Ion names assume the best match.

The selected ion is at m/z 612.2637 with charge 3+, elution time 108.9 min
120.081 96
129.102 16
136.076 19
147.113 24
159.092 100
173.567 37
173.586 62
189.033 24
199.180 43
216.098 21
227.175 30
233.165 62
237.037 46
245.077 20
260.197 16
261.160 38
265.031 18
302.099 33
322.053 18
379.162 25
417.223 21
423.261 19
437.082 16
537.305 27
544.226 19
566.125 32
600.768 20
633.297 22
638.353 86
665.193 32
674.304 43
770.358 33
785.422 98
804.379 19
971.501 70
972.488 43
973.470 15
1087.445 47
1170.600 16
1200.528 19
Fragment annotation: {"y1 +K": 147.113, "y2 +L": 260.197, "y3 +Y": 423.261, "y4 +N": 537.305, "y5 +T": 638.353, "y6 +F": 785.422, "y7 +W": 971.501, "y9 +AQ": 1170.600, "b2 +DC(mmts)": 265.031, "b3 +G": 322.053, "b4 +D": 437.082, "b5 +E": 566.125, "b6 +V": 665.193, "y1-H2O": 129.102, "a2": 237.037, "int. TN": 216.098, "int. DE": 245.077, "int. GDE": 302.099, "int. TNY": 379.162, "imm(F)": 120.081, "imm(Y)": 136.076, "imm(W)": 159.092}
Leading candidate: DC(mmts)GDEVAQWFTNYLK (0.99)
Modified residues: methylthio (MMTS) blocking on C2
Calculated mass: 1833.7702 Da
Error: -0.5 ppm
Intensity explained: 59%
Backbone bonds with an ion: 12 of 14
Probably co-isolated: ILFIFIDSDHTDNQR (3+, m/z 611.98): b2 227.175, y3 417.223, y5 633.297, y6 770.358, y9 1087.445, y10 1200.528

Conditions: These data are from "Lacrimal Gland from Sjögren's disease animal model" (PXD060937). The analysed material came from Mus musculus. Enzyme used for proteolysis: trypsin. Precursors were fragmented using HCD; instrument: Orbitrap Fusion ETD.